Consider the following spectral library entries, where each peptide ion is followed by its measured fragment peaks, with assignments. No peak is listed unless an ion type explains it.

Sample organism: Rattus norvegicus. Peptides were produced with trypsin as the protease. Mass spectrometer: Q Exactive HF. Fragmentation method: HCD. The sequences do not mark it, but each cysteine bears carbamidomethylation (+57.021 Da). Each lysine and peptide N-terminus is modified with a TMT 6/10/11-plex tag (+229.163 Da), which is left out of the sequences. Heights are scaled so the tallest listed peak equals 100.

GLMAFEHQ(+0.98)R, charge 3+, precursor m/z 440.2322
102.055/4[E immonium]  104.053/7[M immonium]  110.072/100[H immonium]  112.087/7[R-NH3 immonium]
120.081/47[F immonium]  158.093/11[y1-NH3]  175.119/39[y1]  230.171/30[tag ion]
287.191/7[b1]  400.276/13[b2]  531.317/16[b3]  570.268/7[y4]
602.353/13[b4]  717.329/4[y5]
Match confidence: secure

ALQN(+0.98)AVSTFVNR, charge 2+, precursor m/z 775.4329
112.087/7[R-NH3 immonium]  120.081/20[F immonium]  158.092/7[y1-NH3]  175.119/52[y1]
230.171/83[tag ion]  272.135/11[y2-NH3]  273.212/14[a1]  301.208/43[b1]
414.293/32[b2]  542.349/27[b3]  657.379/97[b4]  723.379/8[y6]
728.414/17[b5]  827.484/11[b6]  893.486/100[y8]  997.553/7[b8-H2O]
1008.514/30[y9]  1015.556/7[b8]  1136.569/17[y10]  1162.633/8[b9]
1249.658/16[y11]
Match confidence: secure

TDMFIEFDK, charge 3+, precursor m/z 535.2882
102.056/13[E immonium]  104.053/3[M immonium]  120.081/100[F immonium]  215.139/4[int. IE-CO]
230.171/23[tag ion]  243.135/8[int. IE]  263.104/2[int. FD]  331.218/4[b1]
376.276/64[y1]  446.246/26[b2]  491.303/52[y2]  549.290/3[a3]
577.286/60[b3]  638.374/46[y3]  696.361/17[a4]  724.356/78[b4]
749.404/10[y4-H2O]  767.416/26[y4]  809.445/4[a5]  837.437/16[b5]
966.485/13[b6]
Match confidence: secure